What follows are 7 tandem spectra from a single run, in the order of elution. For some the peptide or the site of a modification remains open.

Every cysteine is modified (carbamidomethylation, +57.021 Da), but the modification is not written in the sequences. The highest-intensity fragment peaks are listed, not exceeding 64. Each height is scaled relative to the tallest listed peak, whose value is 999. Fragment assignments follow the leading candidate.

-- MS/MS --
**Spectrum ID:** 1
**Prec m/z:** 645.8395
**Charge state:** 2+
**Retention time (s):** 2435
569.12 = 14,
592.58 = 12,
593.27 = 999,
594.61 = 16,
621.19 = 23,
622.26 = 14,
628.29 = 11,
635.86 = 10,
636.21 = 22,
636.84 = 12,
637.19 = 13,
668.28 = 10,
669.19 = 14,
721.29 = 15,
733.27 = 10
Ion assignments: nothing assigned
Potential peptides: none found

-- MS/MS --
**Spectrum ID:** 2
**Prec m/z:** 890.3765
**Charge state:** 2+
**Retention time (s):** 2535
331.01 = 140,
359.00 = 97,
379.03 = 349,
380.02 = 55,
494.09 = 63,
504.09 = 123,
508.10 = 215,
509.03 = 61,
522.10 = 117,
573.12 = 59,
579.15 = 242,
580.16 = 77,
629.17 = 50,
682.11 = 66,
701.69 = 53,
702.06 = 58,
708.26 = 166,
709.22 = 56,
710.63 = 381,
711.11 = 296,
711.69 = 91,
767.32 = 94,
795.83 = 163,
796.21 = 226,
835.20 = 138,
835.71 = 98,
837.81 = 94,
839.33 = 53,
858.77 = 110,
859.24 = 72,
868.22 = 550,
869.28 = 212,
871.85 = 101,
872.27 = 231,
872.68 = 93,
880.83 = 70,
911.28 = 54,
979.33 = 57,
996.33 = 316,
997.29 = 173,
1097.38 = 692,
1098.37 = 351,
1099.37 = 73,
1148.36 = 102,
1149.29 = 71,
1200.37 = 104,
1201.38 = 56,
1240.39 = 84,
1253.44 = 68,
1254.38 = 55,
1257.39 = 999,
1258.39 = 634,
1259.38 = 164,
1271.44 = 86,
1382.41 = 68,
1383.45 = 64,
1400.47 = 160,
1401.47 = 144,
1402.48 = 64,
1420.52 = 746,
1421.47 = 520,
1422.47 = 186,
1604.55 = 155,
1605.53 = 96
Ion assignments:
359.00	b(4)
379.03	y(3)
380.02	y(3) 13C
494.09	a(5)
504.09	b(5)-H2O
508.10	y(4)
509.03	y(4) 13C
522.10	b(5)
579.15	y(5)
580.16	y(5) 13C
629.17	y(10)++
682.11	b(6)
701.69	y(11)-H2O++
708.26	y(6)
709.22	y(6) 13C
710.63	y(11)++
767.32	y(12)++
796.21	y(13)++
839.33	y(14)++
868.22	y(7)
869.28	y(7) 13C
880.83	precursor-H2O++
911.28	b(8)
979.33	y(8)-NH3
996.33	y(8)
997.29	y(8) 13C
1097.38	y(9)
1098.37	y(9) 13C
1200.37	b(10)
1201.38	b(10) 13C
1240.39	y(10)-NH3
1253.44	b(11)-H2O
1257.39	y(10)
1258.39	y(10) 13C
1271.44	b(11)
1382.41	b(12)-H2O
1400.47	b(12)
1401.47	b(12) 13C
1420.52	y(11)
1421.47	y(11) 13C
1604.55	b(14)
1605.53	b(14) 13C
Potential peptides: {"TSGIYCTQCEAEGFR with an M+1 precursor": 0.99}

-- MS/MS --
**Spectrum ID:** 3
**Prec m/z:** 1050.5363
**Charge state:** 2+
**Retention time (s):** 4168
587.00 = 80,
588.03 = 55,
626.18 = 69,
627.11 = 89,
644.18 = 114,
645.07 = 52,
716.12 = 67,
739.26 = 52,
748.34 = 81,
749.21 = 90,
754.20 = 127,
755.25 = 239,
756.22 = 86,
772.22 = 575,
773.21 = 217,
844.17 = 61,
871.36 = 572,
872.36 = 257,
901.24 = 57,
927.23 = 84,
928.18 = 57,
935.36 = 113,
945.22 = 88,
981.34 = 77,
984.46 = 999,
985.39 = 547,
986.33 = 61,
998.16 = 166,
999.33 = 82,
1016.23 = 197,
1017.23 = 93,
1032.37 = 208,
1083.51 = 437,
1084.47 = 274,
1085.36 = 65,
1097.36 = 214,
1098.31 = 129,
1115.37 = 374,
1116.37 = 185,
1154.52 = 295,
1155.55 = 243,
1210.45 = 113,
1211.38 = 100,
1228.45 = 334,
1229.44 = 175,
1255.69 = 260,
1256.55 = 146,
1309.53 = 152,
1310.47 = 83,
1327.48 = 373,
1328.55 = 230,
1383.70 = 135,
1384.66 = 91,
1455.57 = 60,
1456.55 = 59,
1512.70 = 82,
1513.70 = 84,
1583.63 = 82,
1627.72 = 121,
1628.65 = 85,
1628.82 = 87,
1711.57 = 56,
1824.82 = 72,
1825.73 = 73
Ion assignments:
587.00	b(6)
626.18	y(5)-H2O
644.18	y(5)
645.07	y(5) 13C
716.12	b(7)
754.20	y(6)-H2O
755.25	y(6)-NH3
756.22	y(6)-NH3 13C
772.22	y(6)
773.21	y(6) 13C
844.17	b(8)
871.36	y(7)
872.36	y(7) 13C
927.23	b(9)-H2O
945.22	b(9)
984.46	y(8)
985.39	y(8) 13C
1016.23	b(10)
1017.23	b(10) 13C
1083.51	y(9)
1084.47	y(9) 13C
1097.36	b(11)-H2O
1115.37	b(11)
1116.37	b(11) 13C
1154.52	y(10)
1155.55	y(10) 13C
1210.45	b(12)-H2O
1228.45	b(12)
1229.44	b(12) 13C
1255.69	y(11)
1256.55	y(11) 13C
1309.53	b(13)-H2O
1327.48	b(13)
1328.55	b(13) 13C
1383.70	y(12)
1384.66	y(12) 13C
1455.57	b(14)
1456.55	b(14) 13C
1512.70	y(13)
1513.70	y(13) 13C
1583.63	b(15)
1627.72	y(14)
1628.65	y(14) 13C
1711.57	b(16)
1824.82	b(17)
1825.73	b(17) 13C
Potential peptides: {"AGDEVDEQTAVLVQQQLQK with an M+1 precursor": 0.99}

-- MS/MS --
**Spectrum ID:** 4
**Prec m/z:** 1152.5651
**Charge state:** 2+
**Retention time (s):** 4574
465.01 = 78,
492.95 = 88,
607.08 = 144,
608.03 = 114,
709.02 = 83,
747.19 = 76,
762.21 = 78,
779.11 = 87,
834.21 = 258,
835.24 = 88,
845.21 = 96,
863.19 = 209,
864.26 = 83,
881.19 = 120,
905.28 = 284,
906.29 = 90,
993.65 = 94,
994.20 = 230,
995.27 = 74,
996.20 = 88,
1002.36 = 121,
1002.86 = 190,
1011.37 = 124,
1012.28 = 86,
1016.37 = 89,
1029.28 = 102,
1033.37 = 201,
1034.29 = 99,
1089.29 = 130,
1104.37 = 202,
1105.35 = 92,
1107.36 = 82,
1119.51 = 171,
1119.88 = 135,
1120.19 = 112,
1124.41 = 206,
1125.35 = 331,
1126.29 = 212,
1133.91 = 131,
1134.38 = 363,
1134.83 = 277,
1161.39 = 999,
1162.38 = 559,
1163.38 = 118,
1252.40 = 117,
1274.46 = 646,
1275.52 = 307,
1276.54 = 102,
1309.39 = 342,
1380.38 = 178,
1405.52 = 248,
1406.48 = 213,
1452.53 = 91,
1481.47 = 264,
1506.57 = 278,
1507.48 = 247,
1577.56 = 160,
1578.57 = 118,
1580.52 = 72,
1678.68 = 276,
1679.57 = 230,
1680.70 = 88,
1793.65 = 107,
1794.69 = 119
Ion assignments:
607.08	b(6)-H2O
747.19	y(6)
779.11	b(8)-H2O
834.21	y(7)
835.24	y(7) 13C
881.19	b(9)-NH3
905.28	y(8)
906.29	y(8) 13C
1002.36	y(19)++
1011.37	b(10)-H2O
1016.37	y(9)-NH3
1029.28	b(10)
1033.37	y(9)
1034.29	y(9) 13C
1104.37	y(10)
1105.35	y(10) 13C
1124.41	b(11)-H2O
1125.35	b(11)-NH3
1126.29	b(11)-NH3 13C
1161.39	y(11)
1162.38	y(11) 13C
1252.40	b(13)-H2O
1274.46	y(12)
1275.52	y(12) 13C
1405.52	y(13)
1406.48	y(13) 13C
1452.53	b(15)-NH3
1506.57	y(14)
1507.48	y(14) 13C
1577.56	y(15)
1578.57	y(15) 13C
1678.68	y(16)
1679.57	y(16) 13C
1793.65	y(17)
1794.69	y(17) 13C
Potential peptides: {"QGNPLDTATMIGAQASTEQLEK with an M+1 precursor": 0.99}

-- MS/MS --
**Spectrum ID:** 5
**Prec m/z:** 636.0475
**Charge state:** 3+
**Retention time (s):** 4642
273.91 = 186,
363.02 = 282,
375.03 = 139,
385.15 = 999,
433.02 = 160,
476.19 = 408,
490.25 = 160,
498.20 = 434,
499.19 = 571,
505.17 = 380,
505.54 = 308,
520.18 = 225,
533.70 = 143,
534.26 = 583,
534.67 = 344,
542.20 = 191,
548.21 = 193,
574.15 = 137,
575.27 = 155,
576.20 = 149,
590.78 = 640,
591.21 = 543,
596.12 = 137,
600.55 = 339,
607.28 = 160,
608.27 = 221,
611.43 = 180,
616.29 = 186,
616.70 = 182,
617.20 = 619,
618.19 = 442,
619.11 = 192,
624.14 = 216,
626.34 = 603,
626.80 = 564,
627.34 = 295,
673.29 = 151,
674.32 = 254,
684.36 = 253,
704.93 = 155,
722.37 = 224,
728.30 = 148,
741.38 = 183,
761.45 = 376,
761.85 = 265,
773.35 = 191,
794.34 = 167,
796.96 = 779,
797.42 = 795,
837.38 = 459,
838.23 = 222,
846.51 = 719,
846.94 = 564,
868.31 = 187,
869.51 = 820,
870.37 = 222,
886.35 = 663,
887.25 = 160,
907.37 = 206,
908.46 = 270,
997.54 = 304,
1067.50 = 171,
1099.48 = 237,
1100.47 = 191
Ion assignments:
476.19	b(9)++
611.43	b(12)++
626.80	y(12)++
684.36	y(6)
704.93	y(13)++
741.38	y(7)
761.45	y(14)++
797.42	y(15)++
846.51	y(16)++
Potential peptides: {"VNVAIRPISVDGPLVSIR with an M+1 precursor": 0.98}

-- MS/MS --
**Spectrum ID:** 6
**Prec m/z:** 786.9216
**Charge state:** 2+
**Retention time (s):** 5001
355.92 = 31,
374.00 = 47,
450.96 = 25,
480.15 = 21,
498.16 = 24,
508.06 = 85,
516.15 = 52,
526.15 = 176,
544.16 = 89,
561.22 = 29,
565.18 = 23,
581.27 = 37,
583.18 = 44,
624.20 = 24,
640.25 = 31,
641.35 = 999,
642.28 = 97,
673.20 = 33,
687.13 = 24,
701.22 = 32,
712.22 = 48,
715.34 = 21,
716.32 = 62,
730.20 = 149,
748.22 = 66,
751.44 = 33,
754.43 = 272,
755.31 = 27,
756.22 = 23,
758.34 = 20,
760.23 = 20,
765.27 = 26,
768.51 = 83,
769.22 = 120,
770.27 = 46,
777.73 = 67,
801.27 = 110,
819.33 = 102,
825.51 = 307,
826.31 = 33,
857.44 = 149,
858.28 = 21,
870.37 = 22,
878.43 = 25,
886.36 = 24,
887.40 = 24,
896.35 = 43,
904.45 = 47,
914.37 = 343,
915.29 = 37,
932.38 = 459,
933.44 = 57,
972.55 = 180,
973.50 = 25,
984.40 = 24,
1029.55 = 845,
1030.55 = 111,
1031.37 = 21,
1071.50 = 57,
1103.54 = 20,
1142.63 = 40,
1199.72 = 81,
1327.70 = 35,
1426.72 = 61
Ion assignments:
374.00	b(5)
516.15	a(7)
526.15	b(7)-H2O
544.16	b(7)
583.18	b(8)-H2O
641.35	y(6)
642.28	y(6) 13C
730.20	b(9)-H2O or y(15)++
748.22	b(9)
754.43	y(7)
755.31	y(7) 13C
801.27	b(10)-H2O
819.33	b(10)
825.51	y(8)
826.31	y(8) 13C
904.45	a(11)
914.37	b(11)-H2O
932.38	b(11)
933.44	b(11) 13C
972.55	y(9)
973.50	y(9) 13C
1029.55	y(10)
1030.55	y(10) 13C
1142.63	y(11)
1199.72	y(12)
1327.70	b(15)
1426.72	b(16)
Potential peptides: {"GGGSN(deam)GIGFAIPANLVK": 0.95}

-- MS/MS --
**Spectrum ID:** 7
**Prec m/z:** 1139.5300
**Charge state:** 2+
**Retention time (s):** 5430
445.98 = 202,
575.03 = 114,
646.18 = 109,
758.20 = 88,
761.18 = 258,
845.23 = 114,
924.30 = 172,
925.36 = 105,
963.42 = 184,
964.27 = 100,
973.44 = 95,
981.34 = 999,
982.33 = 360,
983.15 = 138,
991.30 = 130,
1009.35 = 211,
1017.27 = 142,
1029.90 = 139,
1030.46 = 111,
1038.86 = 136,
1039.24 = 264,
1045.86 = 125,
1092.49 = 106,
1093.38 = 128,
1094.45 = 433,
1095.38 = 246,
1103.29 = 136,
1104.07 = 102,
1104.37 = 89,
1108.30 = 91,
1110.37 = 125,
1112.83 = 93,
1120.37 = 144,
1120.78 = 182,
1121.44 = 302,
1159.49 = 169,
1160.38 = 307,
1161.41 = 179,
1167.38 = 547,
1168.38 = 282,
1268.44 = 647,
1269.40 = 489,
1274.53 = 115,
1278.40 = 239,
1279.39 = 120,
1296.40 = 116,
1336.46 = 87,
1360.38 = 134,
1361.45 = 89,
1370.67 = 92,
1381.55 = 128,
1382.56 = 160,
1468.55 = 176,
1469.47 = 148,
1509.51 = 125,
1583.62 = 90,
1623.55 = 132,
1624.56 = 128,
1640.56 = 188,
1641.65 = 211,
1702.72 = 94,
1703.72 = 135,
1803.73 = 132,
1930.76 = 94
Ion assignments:
445.98	y(4) or a(4)
575.03	y(5)
646.18	y(6)
761.18	y(7)
924.30	y(8)
925.36	y(8) 13C
973.44	y(17)-H2O++
981.34	y(9)
982.33	y(9) 13C
991.30	b(9)-H2O
1009.35	b(9)
1038.86	y(18)++
1110.37	b(10)
1167.38	y(10)
1168.38	y(10) 13C
1268.44	y(11)
1269.40	y(11) 13C
1278.40	b(11)-H2O
1279.39	b(11)-H2O 13C
1296.40	b(11)
1381.55	y(12)
1468.55	y(13)
1469.47	y(13) 13C
1583.62	y(14)
1623.55	y(15)-NH3
1624.56	y(15)-NH3 13C
1640.56	y(15)
1641.65	y(15) 13C
1702.72	b(15)
1803.73	y(16)
Potential peptides: {"TVLCYGDSLTWGYDAETIGR with an M+1 precursor": 0.99}

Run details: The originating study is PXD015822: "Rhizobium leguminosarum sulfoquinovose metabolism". The sample derives from Rhizobium cf. leguminosarum. The sample: material: whole cell lysate; treatment: sulfoquinovose. The digestion used trypsin. Mass spectrometer LTQ Orbitrap Elite, fragmentation CID. MS2 resolution: low (0.5 m/z tolerance).